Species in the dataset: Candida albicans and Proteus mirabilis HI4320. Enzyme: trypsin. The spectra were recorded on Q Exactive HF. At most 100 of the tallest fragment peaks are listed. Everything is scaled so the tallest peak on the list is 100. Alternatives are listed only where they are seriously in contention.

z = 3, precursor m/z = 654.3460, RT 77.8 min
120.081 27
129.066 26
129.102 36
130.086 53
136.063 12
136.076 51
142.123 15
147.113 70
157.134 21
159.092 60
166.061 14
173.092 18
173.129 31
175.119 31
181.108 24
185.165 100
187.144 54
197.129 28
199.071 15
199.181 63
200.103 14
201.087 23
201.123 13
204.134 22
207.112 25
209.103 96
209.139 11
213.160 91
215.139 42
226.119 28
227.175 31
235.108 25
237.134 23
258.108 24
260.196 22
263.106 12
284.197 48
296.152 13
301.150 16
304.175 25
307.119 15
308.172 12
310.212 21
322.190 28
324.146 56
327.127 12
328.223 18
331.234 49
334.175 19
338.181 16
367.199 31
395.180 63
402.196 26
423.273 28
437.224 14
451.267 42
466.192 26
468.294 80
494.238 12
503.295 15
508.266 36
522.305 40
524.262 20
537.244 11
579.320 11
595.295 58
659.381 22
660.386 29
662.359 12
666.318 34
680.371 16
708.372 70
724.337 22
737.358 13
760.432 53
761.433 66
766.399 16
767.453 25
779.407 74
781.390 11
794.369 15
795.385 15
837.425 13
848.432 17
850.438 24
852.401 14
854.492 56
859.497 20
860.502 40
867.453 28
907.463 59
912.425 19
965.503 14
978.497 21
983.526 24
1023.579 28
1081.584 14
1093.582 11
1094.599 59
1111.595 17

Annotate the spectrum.
y1-H2O (129.10); y1-NH3 (130.09); y1 (147.11); imm W (159.09); a2 (187.14); b2-H2O (197.13); internal-AAG (200.10); b2 (215.14); internal-AGE (258.11); y2 (260.20); internal-VHA (308.17); internal-HAI (322.19); y3 (331.23); internal-TVH (338.18); internal-WHA (395.18); a4 (423.27); b4 (451.27); y4 (468.29); internal-IWHA (508.27); b5 (522.31); internal-SIWH (524.26); b6 (579.32); a7 (680.37); b7 (708.37); y6 (767.45); b8 (779.41); b9 (850.44); y7 (854.49); b10 (907.46); y8-H2O (965.50); b11 (978.50); y8 (983.53); y10-H2O (1093.58); y10 (1111.60)

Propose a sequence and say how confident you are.
  ITVHAGEAAGAESIWHAIK (99%)
Probably co-isolated: LVAYVTGVTNIR [z=2] - y1 (175.12); b2 (213.16); b3 (284.20); y4 (503.30); y6 (659.38); y7 (760.43); y8 (859.50)